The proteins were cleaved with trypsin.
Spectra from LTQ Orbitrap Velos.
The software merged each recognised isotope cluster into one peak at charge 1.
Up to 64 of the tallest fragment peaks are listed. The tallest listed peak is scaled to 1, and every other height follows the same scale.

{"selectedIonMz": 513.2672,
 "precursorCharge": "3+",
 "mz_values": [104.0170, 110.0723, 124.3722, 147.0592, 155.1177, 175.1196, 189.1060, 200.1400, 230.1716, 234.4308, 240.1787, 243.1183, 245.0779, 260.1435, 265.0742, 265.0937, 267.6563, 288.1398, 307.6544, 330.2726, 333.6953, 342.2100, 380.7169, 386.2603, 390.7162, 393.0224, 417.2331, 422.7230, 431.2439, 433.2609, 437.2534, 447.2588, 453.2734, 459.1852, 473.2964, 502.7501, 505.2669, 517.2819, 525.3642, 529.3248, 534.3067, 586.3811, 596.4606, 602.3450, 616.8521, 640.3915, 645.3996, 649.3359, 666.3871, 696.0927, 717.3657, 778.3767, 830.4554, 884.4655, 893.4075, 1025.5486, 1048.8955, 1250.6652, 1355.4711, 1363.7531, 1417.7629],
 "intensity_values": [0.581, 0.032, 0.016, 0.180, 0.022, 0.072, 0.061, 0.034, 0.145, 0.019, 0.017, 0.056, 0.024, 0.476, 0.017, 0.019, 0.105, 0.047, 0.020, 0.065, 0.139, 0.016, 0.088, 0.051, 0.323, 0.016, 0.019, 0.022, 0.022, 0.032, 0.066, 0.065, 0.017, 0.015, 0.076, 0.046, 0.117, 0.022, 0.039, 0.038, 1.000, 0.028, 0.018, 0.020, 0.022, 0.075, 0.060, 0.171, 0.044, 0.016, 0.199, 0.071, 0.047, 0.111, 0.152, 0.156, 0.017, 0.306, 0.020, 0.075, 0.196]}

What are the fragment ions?
147.0592 [a1] | 175.1196 [y1] | 230.1716 [tag ion] | 245.0779 [internal DE] | 260.1435 [a2] | 267.6563 [y4^2] | 288.1398 [b2] | 380.7169 [b4^2] | 437.2534 [y3] | 473.2964 [internal K(+229.16)D] | 502.7501 [b6^2] | 517.2819 [y4-17] | 534.3067 [y4] | 586.3811 [internal LK(+229.16)D] | 645.3996 [b3] | 649.3359 [y5] | 717.3657 [internal K(+229.16)DED] | 778.3767 [y6] | 893.4075 [y7] | 1250.6652 [y8] | 1363.7531 [y9]

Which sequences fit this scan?
C(+71.04)LK(+229.16)DEDPYVR, confident